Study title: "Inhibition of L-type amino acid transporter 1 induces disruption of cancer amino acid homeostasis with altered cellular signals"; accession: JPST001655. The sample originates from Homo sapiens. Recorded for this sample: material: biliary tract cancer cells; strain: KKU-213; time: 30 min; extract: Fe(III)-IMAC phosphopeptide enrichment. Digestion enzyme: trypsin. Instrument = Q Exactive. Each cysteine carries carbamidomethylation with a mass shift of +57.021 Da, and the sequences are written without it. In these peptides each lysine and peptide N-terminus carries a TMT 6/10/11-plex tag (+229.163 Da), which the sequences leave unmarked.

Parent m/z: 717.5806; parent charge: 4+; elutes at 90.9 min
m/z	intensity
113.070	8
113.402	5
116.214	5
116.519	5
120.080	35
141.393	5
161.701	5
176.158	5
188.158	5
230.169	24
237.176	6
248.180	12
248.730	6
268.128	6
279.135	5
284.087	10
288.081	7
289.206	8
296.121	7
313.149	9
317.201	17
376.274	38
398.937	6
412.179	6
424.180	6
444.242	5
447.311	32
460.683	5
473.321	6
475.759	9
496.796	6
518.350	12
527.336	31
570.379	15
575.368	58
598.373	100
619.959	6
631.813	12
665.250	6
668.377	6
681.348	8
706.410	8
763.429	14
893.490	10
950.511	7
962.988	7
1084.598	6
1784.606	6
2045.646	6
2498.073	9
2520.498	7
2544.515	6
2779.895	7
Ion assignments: immonium F 120.08, cleaved tag 230.17, int(DGD) 288.08, a1 289.21, b1 317.20, y1 376.27, y2 447.31, y3 518.35, b3 527.34, a4 570.38, y4 575.37, b4 598.37, y5 706.41, y6 763.43, b7-H3PO4 893.49, b8-H3PO4 950.51
Proposed sequence: SPLAPS[+79.9663]EGAGS[+79.9663]DVFDGDLGMGAAK
Posterior probability: 0.90
Chemical formula: C111[13C]8H191N27[15N]2O46P2S | Monoisotopic mass: 2866.2903 Da | Error: +1.0 ppm | Share of listed intensity explained: 63% | Bonds covered: 9 of 23 | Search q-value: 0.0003 | Source protein: Receptor tyrosine-protein kinase erbB-2 (ERBB2, P04626) | Residues: 1073-1096 | Precursor neutral mass: 2866.293 Da | Order not shown by the fragments: P2-L3, P5-L18